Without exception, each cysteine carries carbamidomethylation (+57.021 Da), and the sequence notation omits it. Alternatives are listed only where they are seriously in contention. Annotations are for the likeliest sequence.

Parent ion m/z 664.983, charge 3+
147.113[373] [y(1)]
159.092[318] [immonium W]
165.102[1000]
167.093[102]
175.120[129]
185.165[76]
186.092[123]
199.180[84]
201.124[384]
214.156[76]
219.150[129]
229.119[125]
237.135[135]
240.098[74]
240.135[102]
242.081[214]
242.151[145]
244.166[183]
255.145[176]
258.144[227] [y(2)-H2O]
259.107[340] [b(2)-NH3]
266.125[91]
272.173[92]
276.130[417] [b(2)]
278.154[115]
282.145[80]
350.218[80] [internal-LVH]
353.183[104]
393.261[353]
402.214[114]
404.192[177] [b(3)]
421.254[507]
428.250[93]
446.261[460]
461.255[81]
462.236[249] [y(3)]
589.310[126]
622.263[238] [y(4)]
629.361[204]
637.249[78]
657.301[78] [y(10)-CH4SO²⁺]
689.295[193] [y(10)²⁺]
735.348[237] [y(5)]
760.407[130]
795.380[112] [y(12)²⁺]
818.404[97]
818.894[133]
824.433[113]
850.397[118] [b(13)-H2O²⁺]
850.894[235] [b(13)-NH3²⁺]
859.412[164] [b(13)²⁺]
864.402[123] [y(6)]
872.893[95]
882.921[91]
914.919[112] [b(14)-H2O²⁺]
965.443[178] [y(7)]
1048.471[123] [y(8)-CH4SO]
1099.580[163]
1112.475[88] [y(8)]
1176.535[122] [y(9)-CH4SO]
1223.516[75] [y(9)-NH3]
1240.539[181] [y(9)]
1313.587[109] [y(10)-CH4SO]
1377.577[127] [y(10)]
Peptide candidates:
1. FQQLVHQM(ox)TELCWEK	high, 99%
Elemental formula: C88H133N23O26S2
Matched intensity: 42%
Cleavages seen: 12 of 14
Protein: Mitochondrial import inner membrane translocase subunit Tim8 A (Timm8a, Q9WVA1)
Position in protein: 32-46
Species: Rattus norvegicus
Order not shown by the fragments: F1-Q2, L4-V5

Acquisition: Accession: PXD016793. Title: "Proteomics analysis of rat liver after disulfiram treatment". Material from Rattus norvegicus was analysed. Protease used: trypsin. Instrument: Q Exactive, HCD.